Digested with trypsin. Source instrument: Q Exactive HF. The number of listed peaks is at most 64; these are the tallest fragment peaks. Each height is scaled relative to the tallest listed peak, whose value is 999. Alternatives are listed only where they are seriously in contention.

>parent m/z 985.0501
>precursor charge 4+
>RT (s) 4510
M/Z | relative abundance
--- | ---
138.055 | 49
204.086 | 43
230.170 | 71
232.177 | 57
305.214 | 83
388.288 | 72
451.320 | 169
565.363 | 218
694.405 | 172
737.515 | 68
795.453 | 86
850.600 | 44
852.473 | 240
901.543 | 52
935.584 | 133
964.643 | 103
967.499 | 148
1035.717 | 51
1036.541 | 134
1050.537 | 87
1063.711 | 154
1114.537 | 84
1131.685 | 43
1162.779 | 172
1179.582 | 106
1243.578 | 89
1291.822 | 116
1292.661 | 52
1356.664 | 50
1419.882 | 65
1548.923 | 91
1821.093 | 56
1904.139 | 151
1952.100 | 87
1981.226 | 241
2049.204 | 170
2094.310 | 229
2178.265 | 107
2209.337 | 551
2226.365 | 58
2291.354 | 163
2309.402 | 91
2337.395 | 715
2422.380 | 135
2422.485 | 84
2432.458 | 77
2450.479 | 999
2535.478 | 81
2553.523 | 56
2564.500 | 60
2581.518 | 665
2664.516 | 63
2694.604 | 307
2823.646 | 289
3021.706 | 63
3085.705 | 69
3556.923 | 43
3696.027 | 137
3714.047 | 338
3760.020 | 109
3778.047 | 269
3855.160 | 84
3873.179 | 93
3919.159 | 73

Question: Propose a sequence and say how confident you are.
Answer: [+304.2071]-K[+304.2071]LNVVEQEK[+304.2071]IDQLMIEM[+15.9949]DGTENK[+304.2071] 99%

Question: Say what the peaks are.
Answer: tag ion = 305.214; y1 = 451.320; y2 = 565.363; y3 = 694.405; b1 = 737.515; y4 = 795.453; b2 = 850.600; y5 = 852.473; b3 = 964.643; y6 = 967.499; a4 = 1035.717; y7-CH4SO = 1050.537; b4 = 1063.711; y7 = 1114.537; b5 = 1162.779; y8-CH4SO = 1179.582; y8 = 1243.578; b6 = 1291.822; y9-CH4SO = 1292.661; y9 = 1356.664; b7 = 1419.882; b8 = 1548.923; b9 = 1981.226; b10 = 2094.310; b11 = 2209.337; a12 = 2309.402; b12 = 2337.395; a13 = 2422.485; b13-H2O = 2432.458; b13 = 2450.479; a14 = 2553.523; b14-NH3 = 2564.500; b14 = 2581.518; b15 = 2694.604; b16 = 2823.646; b18-CH4SO = 3021.706; b18 = 3085.705

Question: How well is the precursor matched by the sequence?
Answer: The calculated m/z is 985.0496, so the error is +0.5 ppm.

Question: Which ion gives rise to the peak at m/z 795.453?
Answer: Identity of m/z 795.453: y4 - the last 4 residues (TENK), charge 1+.